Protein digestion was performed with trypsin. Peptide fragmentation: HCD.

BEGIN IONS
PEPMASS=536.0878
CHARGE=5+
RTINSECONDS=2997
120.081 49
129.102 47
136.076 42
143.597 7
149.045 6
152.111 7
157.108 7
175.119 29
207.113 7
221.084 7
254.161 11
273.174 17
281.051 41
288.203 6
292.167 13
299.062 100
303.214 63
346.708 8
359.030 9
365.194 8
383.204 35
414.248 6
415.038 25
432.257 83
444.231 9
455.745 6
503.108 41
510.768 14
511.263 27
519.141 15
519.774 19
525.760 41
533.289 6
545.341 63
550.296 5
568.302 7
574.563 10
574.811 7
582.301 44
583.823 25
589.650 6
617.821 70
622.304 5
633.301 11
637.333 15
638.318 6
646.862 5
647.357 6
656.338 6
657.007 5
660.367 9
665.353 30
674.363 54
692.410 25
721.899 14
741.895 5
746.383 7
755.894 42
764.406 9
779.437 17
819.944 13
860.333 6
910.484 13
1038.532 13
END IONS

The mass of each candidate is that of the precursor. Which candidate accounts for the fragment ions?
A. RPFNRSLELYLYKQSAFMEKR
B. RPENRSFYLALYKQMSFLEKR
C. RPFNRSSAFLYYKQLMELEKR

B, namely RPENRSFYLALYKQMSFLEKR. Matched b and y ions stand at 5 for A, 26 for B and 7 for C.

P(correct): 99%
Identified fragments: y(1) = 175.119; y(2) = 303.214; y(2)^2 = 152.111; y(3) = 432.257; y(4) = 545.341; y(4)^2 = 273.174; y(5) = 692.410; y(5)^2 = 346.708; y(6) = 779.437; y(7) = 910.484; y(7)^2 = 455.745; y(8) = 1038.532; y(8)^2 = 519.774; y(9)^2 = 583.823; y(10)^2 = 665.353; y(11)^2 = 721.899; b(2) = 254.161; b(3) = 383.204; b(7)^2 = 444.231; b(8)^2 = 525.760; b(9)^2 = 582.301; b(10)^2 = 617.821; b(11)^2 = 674.363; b(12)^2 = 755.894; b(13)^2 = 819.944; b(14)^3 = 589.650; y(1)-18 = 157.108; y(2)-17^2 = 143.597; y(3)-18 = 414.248; y(8)-18^2 = 510.768; y(8)-17^2 = 511.263; y(9)-18^2 = 574.811; b(3)-18 = 365.194; internal YK = 292.167; immonium F = 120.081; immonium Y = 136.076